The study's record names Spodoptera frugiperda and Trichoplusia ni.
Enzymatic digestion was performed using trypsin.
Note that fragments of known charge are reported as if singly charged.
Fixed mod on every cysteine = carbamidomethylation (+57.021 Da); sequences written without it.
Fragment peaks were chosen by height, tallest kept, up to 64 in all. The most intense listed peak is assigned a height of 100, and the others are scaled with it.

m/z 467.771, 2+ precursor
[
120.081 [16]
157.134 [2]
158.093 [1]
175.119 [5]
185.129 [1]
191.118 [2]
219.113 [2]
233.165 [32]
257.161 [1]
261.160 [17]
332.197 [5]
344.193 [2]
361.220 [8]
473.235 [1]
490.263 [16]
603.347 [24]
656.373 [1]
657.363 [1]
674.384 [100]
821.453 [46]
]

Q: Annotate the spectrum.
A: 175.119 (y1), 361.220 (y3), 490.263 (y4), 603.347 (y5), 674.384 (y6), 821.453 (y7), 261.160 (b2), 332.197 (b3), 158.093 (y1-17), 257.161 (y2-17), 344.193 (y3-17), 473.235 (y4-17), 656.373 (y6-18), 657.363 (y6-17), 233.165 (a2), 157.134 (int AI-28), 185.129 (int AI), 191.118 (int FA-28), 219.113 (int FA), 120.081 (immonium F)

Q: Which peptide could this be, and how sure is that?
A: IFAIESVR
Estimated probability: 99%
Close rivals: none close

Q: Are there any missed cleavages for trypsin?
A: The peptide contains none.

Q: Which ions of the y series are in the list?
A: y1, y3, y4, y5, y6 and y7.